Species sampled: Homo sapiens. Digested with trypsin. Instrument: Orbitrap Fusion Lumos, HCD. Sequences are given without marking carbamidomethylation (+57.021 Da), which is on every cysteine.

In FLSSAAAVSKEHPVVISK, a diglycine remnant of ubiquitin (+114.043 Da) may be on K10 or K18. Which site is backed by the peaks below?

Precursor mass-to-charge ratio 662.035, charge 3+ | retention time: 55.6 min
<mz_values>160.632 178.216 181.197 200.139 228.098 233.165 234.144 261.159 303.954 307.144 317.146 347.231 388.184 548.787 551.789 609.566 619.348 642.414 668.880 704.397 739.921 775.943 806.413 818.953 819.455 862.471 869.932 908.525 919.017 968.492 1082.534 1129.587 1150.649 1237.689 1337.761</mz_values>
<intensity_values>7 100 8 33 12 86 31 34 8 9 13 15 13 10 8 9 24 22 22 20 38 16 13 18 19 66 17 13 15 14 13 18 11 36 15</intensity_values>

Assigned site K10: FLSSAAAVSK[GG]EHPVVISK. K10 accounts for y2 at 234.144, y3 at 347.231 and y6 at 642.414, which K18 cannot do.

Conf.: near certain
Identified fragments: [(234.144, "y2"), (347.231, "y3"), (642.414, "y6"), (908.525, "y8"), (1150.649, "y9"), (1237.689, "y10"), (619.348, "y10++"), (668.880, "y11++"), (704.397, "y12++"), (739.921, "y13++"), (818.953, "y15++"), (862.471, "y16++"), (919.017, "y17++"), (261.159, "b2"), (233.165, "a2"), (317.146, "internal-SSAA"), (819.455, "y15++ M+1")]